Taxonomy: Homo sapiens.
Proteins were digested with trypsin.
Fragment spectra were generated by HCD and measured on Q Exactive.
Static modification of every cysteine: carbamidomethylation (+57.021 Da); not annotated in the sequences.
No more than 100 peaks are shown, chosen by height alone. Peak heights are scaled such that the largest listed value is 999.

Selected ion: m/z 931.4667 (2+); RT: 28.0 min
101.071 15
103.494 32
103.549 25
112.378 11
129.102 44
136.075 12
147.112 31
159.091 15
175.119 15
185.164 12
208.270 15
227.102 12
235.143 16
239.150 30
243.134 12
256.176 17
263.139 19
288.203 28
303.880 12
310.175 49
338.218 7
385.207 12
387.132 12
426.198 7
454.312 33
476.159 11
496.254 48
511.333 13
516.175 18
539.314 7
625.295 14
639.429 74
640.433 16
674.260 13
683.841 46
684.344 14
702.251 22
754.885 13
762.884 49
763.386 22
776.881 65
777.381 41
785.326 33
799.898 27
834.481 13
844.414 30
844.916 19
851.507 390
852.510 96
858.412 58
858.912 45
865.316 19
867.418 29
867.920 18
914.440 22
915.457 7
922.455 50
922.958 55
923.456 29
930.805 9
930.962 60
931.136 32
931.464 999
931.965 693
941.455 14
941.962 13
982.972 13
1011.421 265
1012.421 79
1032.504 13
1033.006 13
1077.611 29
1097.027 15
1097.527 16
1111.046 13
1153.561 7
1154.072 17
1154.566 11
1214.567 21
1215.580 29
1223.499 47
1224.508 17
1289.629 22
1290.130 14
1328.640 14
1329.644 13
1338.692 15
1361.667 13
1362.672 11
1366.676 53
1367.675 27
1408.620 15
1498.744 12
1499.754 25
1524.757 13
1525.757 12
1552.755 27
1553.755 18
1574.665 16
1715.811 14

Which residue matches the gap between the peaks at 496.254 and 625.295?
The spacing of 129.041 matches glutamate (E), whose residue mass is 129.043.

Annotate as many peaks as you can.
931.464 = precursor++; 931.965 = precursor++ isotope; 851.507 = b8; 1011.421 = y7; 852.510 = b8 isotope; 1012.421 = y7 isotope; 639.429 = b6; 776.881 = b13++; 858.412 = b14++; 922.958 = precursor-H2O++ isotope; 1366.676 = b12; 922.455 = precursor-H2O++; 310.175 = y2; 496.254 = y3; 1223.499 = y9; 683.841 = b12++; 858.912 = b14++ isotope; 129.102 = y1-H2O; 777.381 = b13++ isotope; 454.312 = b4; 785.326 = y5; 147.112 = y1; 239.150 = b2-NH3; 1077.611 = b10; 923.456 = precursor-H2O++ 2nd isotope; 1367.675 = b12 isotope; 1552.755 = b13; 702.251 = int PECEW; 865.316 = int PECEWY; 516.175 = int PECE; 1553.755 = b13 isotope; 1224.508 = y9 isotope; 256.176 = b2; 640.433 = b6 isotope; 159.091 = immonium W; 1408.620 = y11; 684.344 = b12++ isotope; 1715.811 = b14; 625.295 = y4; 1524.757 = a13; 834.481 = b8-NH3; 511.333 = b5; 1525.757 = a13 isotope; 387.132 = int PEC; 227.102 = int PE; 136.075 = immonium Y; 476.159 = int CEW; 338.218 = b3-NH3

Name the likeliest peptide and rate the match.
VRVVGKPDPECEWYK (99%)

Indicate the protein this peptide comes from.
Titin (TTN, Q8WZ42), residues 2099 to 2113.

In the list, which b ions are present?
b2, b4, b5, b6, b8, b10, b12, b13 and b14.

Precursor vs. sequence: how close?
theoretical_mz=931.4669; error=-0.2 ppm.